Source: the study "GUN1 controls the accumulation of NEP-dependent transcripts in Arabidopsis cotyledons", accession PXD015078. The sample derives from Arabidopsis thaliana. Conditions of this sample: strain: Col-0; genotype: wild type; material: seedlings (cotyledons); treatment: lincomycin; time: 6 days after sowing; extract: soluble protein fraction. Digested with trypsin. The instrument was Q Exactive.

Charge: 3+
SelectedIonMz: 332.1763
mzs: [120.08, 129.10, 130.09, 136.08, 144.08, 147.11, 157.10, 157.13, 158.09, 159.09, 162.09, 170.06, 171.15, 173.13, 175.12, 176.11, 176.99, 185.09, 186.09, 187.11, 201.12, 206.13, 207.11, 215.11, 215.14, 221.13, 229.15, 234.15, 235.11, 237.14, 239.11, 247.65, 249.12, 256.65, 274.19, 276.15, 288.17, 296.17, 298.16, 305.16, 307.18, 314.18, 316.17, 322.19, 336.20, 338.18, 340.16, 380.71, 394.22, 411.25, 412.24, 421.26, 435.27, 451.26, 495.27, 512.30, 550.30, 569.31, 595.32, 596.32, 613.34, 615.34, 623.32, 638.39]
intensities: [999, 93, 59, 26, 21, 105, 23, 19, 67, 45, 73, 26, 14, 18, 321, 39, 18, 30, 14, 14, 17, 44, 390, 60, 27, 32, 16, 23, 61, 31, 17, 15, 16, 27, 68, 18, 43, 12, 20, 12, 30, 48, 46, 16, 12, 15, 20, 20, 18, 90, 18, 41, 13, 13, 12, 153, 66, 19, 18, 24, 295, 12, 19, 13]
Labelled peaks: immonium F 120.08, y(1)-NH3 158.09, y(1) 175.12, y(3)(2+) 206.13, a(2) 207.11, internal-FT-CO 221.13, b(2) 235.11, internal-HV 237.14, internal-TH 239.11, y(4)-H2O(2+) 247.65, internal-FT 249.12, y(4)(2+) 256.65, y(2) 274.19, y(5)(2+) 307.18, internal-TTH 340.16, y(3) 411.25, y(4)-NH3 495.27, y(4) 512.30, y(5)-NH3 596.32, y(5) 613.34
First choice: FSFTTHVR
Probability correct: 99%
Also possible: none
Modifications: none
Molecular formula: C46H67N13O12
Mass error: +3.9 ppm
Matched intensity: 68%
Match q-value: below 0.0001
Measured neutral mass: 993.507 Da